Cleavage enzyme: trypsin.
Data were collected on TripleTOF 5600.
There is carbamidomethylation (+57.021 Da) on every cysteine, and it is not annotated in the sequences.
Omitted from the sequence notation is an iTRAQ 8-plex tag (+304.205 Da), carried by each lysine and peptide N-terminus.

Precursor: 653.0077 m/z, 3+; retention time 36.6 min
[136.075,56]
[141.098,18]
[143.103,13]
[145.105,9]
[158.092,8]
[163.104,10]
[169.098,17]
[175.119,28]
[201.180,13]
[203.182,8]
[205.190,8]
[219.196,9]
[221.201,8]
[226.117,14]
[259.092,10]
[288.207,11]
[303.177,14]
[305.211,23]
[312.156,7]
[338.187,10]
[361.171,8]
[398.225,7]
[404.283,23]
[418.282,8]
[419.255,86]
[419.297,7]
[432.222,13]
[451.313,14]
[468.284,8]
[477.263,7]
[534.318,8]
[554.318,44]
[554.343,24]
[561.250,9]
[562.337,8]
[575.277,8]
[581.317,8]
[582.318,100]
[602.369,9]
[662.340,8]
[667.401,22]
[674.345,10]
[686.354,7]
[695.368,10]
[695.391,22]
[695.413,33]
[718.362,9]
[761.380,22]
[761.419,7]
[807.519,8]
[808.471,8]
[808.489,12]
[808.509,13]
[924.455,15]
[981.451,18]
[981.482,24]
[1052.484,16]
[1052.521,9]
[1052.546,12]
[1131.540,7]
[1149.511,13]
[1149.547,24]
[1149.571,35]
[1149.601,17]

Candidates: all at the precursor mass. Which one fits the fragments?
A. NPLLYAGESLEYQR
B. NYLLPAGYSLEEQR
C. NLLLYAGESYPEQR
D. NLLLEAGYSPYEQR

B, peptide NYLLPAGYSLEEQR.

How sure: 99%
Identified fragments: 175.119 (y1 +R), 303.177 (y2 +Q), 432.222 (y3 +E), 674.345 (y5 +LE), 761.380 (y6 +S), 924.455 (y7 +Y), 981.451 (y8 +G), 1052.484 (y9 +A), 1149.547 (y10 +P), 575.277 (y10++), 419.255 (b1 +N), 582.318 (b2 +Y), 695.413 (b3 +L), 808.489 (b4 +L), 158.092 (y1-NH3), 1131.540 (y10-H2O), 554.318 (a2), 667.401 (a3), 169.098 (internal-PA), 226.117 (internal-PAG), 259.092 (internal-EE), 136.075 (immonium Y), 305.211 (tag ion)